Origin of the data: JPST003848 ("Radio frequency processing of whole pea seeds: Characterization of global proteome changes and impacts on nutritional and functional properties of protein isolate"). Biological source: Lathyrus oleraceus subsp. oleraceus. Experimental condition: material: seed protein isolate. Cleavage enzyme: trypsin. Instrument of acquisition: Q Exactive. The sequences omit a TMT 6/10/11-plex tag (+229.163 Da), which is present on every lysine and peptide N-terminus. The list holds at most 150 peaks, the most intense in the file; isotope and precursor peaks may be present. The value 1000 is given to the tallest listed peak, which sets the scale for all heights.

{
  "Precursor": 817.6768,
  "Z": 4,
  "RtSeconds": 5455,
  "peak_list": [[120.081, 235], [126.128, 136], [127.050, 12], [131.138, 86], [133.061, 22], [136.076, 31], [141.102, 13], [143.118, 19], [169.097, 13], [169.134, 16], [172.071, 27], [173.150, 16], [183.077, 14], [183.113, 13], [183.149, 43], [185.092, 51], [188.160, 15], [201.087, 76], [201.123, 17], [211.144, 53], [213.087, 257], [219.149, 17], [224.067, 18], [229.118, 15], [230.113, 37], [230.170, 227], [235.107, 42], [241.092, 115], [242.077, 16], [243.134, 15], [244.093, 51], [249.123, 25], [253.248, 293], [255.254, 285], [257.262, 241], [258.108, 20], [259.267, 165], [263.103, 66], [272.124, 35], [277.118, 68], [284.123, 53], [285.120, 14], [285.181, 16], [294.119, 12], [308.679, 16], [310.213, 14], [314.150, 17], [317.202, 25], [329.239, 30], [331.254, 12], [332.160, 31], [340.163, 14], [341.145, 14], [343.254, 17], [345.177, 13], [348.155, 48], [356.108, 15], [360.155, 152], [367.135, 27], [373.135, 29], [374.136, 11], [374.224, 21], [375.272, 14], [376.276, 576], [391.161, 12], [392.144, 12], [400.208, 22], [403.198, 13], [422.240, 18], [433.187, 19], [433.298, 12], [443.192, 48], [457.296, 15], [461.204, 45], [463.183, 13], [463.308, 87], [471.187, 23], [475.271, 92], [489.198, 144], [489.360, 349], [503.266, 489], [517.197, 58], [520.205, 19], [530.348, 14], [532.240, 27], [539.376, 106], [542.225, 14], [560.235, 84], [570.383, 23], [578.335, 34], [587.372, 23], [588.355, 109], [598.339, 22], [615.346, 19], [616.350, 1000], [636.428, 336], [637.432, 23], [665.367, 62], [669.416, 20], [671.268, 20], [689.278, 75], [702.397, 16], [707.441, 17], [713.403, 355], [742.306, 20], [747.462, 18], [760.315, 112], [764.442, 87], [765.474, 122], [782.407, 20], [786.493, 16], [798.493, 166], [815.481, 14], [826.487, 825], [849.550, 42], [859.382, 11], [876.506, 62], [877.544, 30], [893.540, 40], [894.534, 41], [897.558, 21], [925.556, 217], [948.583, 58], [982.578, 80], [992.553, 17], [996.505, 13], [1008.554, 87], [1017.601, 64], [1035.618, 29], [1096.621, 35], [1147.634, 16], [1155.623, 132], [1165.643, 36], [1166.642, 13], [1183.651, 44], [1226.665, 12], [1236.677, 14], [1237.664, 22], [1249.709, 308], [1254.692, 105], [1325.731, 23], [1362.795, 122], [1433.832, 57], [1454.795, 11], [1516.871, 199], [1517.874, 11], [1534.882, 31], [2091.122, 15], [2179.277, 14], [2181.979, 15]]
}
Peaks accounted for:
120.081 F immonium
126.128 reporter ion
131.138 reporter ion
141.102 int AP-CO
169.097 int AP
172.071 int GN
183.077 int EA-H2O
183.149 int LP-CO
185.092 int PD-CO
201.087 int EA
211.144 int LP
213.087 int PD
230.113 int QE-CO
230.170 cleaved tag
235.107 int DF-CO
243.134 int EL
244.093 int DQ
249.123 int FE-CO
258.108 int QE
263.103 int DF
272.124 int AEA
277.118 int FE
284.123 int APD
310.213 int PLV
317.202 b1
348.155 int FEA
360.155 int PDF
373.135 int DQE
374.136 int DFE-H2O
374.224 b2
376.276 y1
391.161 int FDQ
392.144 int DFE
463.183 int DFEA
475.271 a3
489.198 int PDFE
489.360 y2
503.266 b3
520.205 int FDQE
560.235 int PDFEA
588.355 a4
598.339 b4-H2O
616.350 b4
636.428 y3
637.432 y3 isotope
689.278 int PDFEAE
713.403 b5
747.462 y4-H2O
765.474 y4
798.493 a6
826.487 b6
876.506 y5-NH3
897.558 a7
925.556 b7
982.578 b8
1008.554 y6
1096.621 b9
1155.623 y7
1165.643 b10-H2O
1166.642 b10-H2O isotope
1183.651 b10
1236.677 b11-H2O
1237.664 b11-NH3
1254.692 b11
1325.731 y9
Top hit: SGELPLVGNSAPDFEAEAVFDQEFIK
Confidence: 99%
Modifications: only the fixed ones
Formula: C143[13C]8H229N31[15N]2O47
Theoretical neutral mass: 3266.6753 Da
Error: +0.9 ppm
Cleavages seen: 18 of 25
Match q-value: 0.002
Specificity: one end was not made by the enzyme
Stretches of unproven order: P12-E17, A18-V19, D21-Q22